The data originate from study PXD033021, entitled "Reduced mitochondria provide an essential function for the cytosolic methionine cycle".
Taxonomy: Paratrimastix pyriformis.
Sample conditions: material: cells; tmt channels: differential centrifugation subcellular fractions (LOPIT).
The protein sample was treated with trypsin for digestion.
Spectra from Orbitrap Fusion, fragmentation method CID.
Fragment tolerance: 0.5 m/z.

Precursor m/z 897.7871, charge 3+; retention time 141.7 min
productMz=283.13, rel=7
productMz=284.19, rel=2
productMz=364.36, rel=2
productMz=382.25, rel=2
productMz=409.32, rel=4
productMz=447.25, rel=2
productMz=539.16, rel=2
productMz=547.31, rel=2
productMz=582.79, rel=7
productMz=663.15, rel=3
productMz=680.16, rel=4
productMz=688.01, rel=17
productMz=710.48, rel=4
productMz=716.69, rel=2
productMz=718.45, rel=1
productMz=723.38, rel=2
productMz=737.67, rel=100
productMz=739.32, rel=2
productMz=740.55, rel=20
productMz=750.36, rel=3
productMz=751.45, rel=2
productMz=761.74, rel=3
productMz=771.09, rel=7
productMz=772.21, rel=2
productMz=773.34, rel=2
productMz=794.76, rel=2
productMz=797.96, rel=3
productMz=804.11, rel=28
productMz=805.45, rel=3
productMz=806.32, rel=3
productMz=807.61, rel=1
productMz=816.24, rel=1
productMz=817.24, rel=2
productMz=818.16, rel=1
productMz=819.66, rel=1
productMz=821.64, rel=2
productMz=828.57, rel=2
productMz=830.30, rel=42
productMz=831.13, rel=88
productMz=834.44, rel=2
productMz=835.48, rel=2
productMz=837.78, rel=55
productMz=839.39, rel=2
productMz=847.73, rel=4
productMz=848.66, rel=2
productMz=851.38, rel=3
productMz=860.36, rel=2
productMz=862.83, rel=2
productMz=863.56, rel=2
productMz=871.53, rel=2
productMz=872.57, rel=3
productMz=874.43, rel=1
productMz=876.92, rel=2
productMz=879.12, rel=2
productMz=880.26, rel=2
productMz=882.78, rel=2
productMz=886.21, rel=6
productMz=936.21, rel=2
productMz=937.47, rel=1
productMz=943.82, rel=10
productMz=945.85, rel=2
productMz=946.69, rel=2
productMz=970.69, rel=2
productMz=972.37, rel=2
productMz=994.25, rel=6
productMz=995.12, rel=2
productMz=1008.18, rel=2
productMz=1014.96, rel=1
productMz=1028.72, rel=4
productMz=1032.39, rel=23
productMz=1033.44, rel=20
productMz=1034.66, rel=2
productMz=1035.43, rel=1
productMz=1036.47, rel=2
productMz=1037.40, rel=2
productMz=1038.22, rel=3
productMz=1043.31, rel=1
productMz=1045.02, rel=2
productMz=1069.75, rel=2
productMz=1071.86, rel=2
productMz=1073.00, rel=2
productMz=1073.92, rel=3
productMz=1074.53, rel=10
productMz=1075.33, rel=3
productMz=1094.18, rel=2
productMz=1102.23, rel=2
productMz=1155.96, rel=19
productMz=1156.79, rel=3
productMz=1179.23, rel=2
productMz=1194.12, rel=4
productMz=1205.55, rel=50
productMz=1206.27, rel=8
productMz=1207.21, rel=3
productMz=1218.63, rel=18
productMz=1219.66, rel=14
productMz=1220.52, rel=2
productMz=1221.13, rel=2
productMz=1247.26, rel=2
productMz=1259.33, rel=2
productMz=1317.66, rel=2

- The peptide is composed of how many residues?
  The peptide has 18 residues.

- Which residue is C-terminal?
  The residue is tyrosine (Y).

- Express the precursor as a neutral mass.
  2690.339 Da, i.e. (m/z − 1.00728) × 3.

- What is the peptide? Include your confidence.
  (+229.16)-DK(+229.16)DPYSPIVWPETC(+57.02)YVTY (99%)

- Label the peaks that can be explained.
  y2	283.13
b3++	409.32
b6++	582.79
b8++	688.01
b9++	737.67
b10++	830.30
b11++	879.12
b12++	943.82
b13++	994.25
y8	1032.39
b14++	1074.53
b15++	1155.96
b16++	1205.55
y9	1218.63
y9 13C	1219.66

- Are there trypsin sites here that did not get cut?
  1 found, after K2.

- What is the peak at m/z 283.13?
  Identity of m/z 283.13: y2 - the last 2 residues (TY), charge 1+.

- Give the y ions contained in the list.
  y2, y8 and y9.

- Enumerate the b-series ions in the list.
  b3, b6, b8, b9, b10, b11, b12, b13, b14, b15 and b16.